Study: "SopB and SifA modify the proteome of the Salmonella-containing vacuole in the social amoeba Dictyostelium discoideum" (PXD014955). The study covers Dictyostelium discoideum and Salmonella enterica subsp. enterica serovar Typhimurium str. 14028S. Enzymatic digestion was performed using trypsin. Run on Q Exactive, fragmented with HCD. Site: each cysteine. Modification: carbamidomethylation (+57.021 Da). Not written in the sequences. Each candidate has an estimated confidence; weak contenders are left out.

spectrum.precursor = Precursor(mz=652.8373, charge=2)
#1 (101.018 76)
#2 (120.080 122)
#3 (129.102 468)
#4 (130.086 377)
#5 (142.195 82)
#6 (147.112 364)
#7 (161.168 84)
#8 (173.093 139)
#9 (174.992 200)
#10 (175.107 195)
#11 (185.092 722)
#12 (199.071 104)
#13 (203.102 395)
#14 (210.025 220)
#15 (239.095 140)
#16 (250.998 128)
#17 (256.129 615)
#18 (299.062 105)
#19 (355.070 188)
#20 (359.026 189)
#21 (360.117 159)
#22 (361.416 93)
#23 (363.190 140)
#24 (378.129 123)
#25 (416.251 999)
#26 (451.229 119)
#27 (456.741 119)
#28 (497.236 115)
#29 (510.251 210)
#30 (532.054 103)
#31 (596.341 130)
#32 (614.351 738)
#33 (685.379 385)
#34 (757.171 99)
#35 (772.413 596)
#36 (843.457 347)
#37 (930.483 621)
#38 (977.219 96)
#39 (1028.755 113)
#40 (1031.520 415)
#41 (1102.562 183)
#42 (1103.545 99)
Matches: {"TTATSASAPTPATK": "very strong"}
Mods: none
Formula: C54H93N15O22
Error: -1.5 ppm
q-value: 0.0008
Protein: Uncharacterized protein (DDB_G0275541, Q8MMQ1)
Species: Dictyostelium discoideum
Residues whose order the peaks leave open: P9-T10, P11-T13
Interpreted peaks:
- y4+, 416.25
- y6+, 614.35
- b2-H2O+, 185.09
- y10+, 930.48
- b3-H2O+, 256.13
- y8+, 772.41
- y1-H2O+, 129.10
- y11+, 1031.52
- b2+, 203.10
- y7+, 685.38
- y1-NH3+, 130.09
- y1+, 147.11
- y9+, 843.46
- a2+, 175.11
- y12+, 1102.56
- TA internal, 173.09
- y6-H2O+, 596.34
- y10-H2O++, 456.74